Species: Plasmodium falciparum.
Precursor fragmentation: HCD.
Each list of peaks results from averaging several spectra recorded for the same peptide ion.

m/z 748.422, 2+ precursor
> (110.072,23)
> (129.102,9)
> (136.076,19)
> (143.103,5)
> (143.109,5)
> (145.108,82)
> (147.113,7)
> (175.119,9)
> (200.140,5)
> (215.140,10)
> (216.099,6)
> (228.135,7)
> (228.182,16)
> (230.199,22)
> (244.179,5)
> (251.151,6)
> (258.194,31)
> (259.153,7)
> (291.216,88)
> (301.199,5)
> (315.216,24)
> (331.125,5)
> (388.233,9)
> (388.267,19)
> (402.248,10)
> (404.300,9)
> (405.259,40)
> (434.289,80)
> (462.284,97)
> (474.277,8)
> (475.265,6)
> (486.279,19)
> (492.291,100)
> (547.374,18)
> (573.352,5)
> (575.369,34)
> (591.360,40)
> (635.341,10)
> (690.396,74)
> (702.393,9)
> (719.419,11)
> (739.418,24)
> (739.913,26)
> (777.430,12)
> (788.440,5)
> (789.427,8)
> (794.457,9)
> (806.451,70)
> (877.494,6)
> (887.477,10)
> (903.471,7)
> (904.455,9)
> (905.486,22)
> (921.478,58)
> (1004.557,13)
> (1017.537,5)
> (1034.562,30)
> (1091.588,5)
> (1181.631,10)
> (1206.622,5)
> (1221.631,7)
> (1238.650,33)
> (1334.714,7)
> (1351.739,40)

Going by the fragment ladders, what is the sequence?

In neutral form, the 2+ precursor at m/z 748.422 has a mass of 1494.829 Da.

Series: y; read from: C-terminus; start: water plus a proton (19.018):
y1 291.216: +272.198 = K(+144.10)
y2 405.259: +114.043 = N
y3 492.291: +87.032 = S
y4 591.360: +99.069 = V
y5 719.419: +128.059 = Q
y6 806.451: +87.032 = S
y7 921.478: +115.027 = D
y8 1034.562: +113.084 = L/I
y9 1181.631: +147.069 = F
y10 1238.650: +57.019 = G
MH+ - last y ion: 257.19 = L/I with the terminal +144.10

b-ion series, N-terminus onward, starting at 1.007 (a proton):
b1 258.194: +257.187 = L/I with the terminal +144.10
b2 315.216: +57.022 = G
b3 462.284: +147.068 = F
b4 575.369: +113.085 = L/I
b5 690.396: +115.027 = D
b6 777.430: +87.034 = S
b7 905.486: +128.056 = Q
b8 1004.557: +99.071 = V
b9 1091.588: +87.031 = S
The whole peptide (MH+ - H2O) lies 386.24 above the last b ion, matching perhaps K(+144.10) + N (order unknown)

The peptide in the match is (itraq4)-LGFIDSQVSNK(itraq4), at 1494.829 Da by calculation. Caveat: nothing in these steps tells L from I.

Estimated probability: 99%
Identified fragments:
291.216,y1 +K(itraq4)
405.259,y2 +N
492.291,y3 +S
591.360,y4 +V
719.419,y5 +Q
806.451,y6 +S
921.478,y7 +D
1034.562,y8 +I
1181.631,y9 +F
1238.650,y10 +G
258.194,b1 +(itraq4)-L
315.216,b2 +G
462.284,b3 +F
575.369,b4 +I
690.396,b5 +D
777.430,b6 +S
905.486,b7 +Q
1004.557,b8 +V
1091.588,b9 +S
388.233,y2-NH3
474.277,y3-H2O
475.265,y3-NH3
573.352,y4-H2O
702.393,y5-NH3
788.440,y6-H2O
789.427,y6-NH3
903.471,y7-H2O
904.455,y7-NH3
1017.537,y8-NH3
1221.631,y10-NH3
887.477,b7-H2O
230.199,a1
434.289,a3
547.374,a4
877.494,a7
739.418,p-H2O^2+
739.913,p-NH3^2+
200.140,QV-CO internal
216.099,SQ internal
228.135,QV internal
331.125,DSQ internal
145.108,whole tag